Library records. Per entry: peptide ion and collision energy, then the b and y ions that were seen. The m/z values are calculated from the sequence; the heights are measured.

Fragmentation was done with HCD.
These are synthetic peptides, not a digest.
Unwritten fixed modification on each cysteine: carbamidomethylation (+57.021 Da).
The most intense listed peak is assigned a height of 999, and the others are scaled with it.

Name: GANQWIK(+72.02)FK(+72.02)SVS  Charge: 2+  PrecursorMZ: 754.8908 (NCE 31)
  [106.050,38] y1
  [129.066,243] b2
  [205.118,335] y2
  [243.109,999] b3
  [292.150,227] y3
  [371.167,788] b4
  [492.266,575] y4
  [557.247,518] b5
  [569.811,37] y8²⁺
  [639.335,127] y5
  [670.331,461] b6
  [726.380,32] y11²⁺
  [839.451,209] y6
  [870.447,278] b7
  [1017.515,210] b8
  [1217.631,143] b9
  [1304.663,11] b10

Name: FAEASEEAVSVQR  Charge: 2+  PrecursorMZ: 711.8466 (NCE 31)
  [175.119,160] y1
  [219.113,958] b2
  [303.178,146] y2
  [348.155,531] b3
  [402.246,105] y3
  [419.193,110] b4
  [489.278,626] y4
  [506.225,28] b5
  [588.346,373] y5
  [602.794,17] y11²⁺
  [635.267,35] b6
  [659.383,438] y6
  [764.310,17] b7
  [788.426,422] y7
  [835.347,14] b8
  [917.469,292] y8
  [934.415,17] b9
  [1004.501,999] y9
  [1075.538,640] y10
  [1204.580,264] y11
  [1275.618,69] y12

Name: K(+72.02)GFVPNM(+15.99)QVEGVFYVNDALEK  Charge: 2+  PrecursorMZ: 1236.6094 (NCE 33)
  [147.113,27] y1
  [258.145,341] b2
  [276.155,56] y2
  [389.239,57] y3
  [405.213,999] b3
  [460.277,113] y4
  [504.282,73] b4
  [575.304,51] y5
  [689.346,175] y6
  [788.415,81] y7
  [862.413,11] b7
  [951.478,100] y8
  [984.972,54] y17²⁺
  [990.471,25] b8
  [1034.506,14] y18²⁺
  [1042.493,34] b18²⁺
  [1098.547,180] y9
  [1197.615,26] y10
  [1218.582,16] b10
  [1254.636,141] y11
  [1482.747,74] y13
  [1610.806,38] y14
  [1968.937,38] y17

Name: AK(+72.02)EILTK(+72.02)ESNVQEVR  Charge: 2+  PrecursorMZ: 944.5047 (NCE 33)
  [175.119,177] y1
  [272.160,720] b2
  [274.187,153] y2
  [401.203,999] b3
  [403.230,94] y3
  [514.287,218] b4
  [531.289,141] y4
  [627.371,57] b5
  [630.357,80] y5
  [679.364,18] b11²⁺
  [728.419,29] b6
  [744.400,111] y6
  [744.407,111] y12²⁺
  [831.432,416] y7
  [928.535,38] b7
  [960.474,558] y8
  [1160.591,513] y9
  [1261.638,959] y10
  [1357.721,75] b11
  [1374.722,671] y11
  [1487.806,239] y12
  [1616.849,201] y13